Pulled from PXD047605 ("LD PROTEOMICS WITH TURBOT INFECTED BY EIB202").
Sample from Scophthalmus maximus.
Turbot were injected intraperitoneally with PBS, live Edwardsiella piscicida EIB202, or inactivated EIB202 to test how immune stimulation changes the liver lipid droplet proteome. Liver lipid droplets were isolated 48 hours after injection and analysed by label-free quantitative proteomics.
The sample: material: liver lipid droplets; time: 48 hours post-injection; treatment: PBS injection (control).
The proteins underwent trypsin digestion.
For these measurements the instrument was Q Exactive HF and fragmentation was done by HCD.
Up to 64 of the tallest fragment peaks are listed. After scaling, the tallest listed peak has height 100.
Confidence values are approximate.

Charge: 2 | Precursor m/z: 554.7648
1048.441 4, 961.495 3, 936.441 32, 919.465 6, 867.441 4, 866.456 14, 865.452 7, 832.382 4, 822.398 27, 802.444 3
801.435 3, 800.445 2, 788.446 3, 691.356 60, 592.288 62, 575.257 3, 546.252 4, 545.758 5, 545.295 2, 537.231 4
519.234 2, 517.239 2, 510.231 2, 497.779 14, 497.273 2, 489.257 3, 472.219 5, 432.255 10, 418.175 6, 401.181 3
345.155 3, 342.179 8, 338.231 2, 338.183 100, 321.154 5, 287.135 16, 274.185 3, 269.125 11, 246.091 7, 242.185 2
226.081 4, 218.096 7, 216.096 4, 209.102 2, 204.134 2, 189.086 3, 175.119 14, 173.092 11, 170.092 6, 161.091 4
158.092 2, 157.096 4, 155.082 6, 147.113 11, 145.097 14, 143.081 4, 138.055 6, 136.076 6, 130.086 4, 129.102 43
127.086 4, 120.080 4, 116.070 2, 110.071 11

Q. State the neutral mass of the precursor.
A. 1107.515 Da, from (m/z − 1.00728) × 2.

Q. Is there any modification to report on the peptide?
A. Yes. Present: carbamidomethylation on C6.

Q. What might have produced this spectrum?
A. ATNMVC(+57.02)SAVR
Confidence in the match: secure

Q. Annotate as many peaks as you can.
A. y1 (175.12), y2 (274.19), y4 (432.26), y5 (592.29), y6 (691.36), y7 (822.40), y8 (936.44), b2 (173.09), b3 (287.14), b4 (418.18), b5 (517.24), y1-NH3 (158.09), y5-NH3 (575.26), b2-H2O (155.08), b3-H2O (269.13), a2 (145.10), precursor-H2O++ (545.76), precursor-NH3++ (546.25), int(TN) (216.10), int(NM-CO) (218.10), int(NM) (246.09)

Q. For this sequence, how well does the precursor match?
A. The theoretical m/z is 554.7655, which gives an error of -1.3 ppm.